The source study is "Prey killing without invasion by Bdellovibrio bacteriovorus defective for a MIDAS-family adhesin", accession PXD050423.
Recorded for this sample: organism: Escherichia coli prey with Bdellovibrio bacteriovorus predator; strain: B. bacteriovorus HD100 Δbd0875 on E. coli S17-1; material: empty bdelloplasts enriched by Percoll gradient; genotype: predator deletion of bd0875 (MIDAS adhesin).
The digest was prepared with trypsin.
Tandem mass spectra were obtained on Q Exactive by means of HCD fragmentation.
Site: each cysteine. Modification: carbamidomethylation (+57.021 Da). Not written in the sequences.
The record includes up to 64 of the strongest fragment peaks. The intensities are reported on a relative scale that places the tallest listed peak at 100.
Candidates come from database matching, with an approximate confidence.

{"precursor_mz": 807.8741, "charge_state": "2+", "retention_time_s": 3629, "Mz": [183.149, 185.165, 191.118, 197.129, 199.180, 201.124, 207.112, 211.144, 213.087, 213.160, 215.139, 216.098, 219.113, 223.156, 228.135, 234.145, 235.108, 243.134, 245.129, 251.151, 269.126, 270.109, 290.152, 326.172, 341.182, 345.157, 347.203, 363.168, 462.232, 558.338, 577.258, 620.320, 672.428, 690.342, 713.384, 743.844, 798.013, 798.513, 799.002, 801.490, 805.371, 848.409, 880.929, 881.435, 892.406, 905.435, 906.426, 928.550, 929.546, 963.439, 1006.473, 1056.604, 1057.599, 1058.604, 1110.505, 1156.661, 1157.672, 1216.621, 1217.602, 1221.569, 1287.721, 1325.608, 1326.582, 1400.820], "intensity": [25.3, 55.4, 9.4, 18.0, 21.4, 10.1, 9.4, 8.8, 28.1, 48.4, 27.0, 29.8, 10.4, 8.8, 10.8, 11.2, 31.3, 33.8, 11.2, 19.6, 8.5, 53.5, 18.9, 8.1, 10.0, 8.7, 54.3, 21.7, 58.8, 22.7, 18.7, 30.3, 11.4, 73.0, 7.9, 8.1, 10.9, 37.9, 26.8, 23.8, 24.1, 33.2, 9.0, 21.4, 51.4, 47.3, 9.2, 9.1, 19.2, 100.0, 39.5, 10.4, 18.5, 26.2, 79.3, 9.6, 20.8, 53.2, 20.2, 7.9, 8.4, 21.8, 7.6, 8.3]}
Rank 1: AAFSQFASDLDDATR
Assignment confidence: 99%
Elemental formula: C69H103N19O26; Theoretical neutral mass: 1613.7322 Da; Precursor error: +0.9 ppm; Explained intensity: 33%; Cleavage: one end was not made by the enzyme
Identified fragments:
963.439  y9
1110.505  y10
690.342  y6
462.232  y4
347.203  y3
892.406  y8
805.371  y7
1325.608  y12
363.168  internal FSQ
290.152  b3
577.258  y5
345.157  internal FSQ-H2O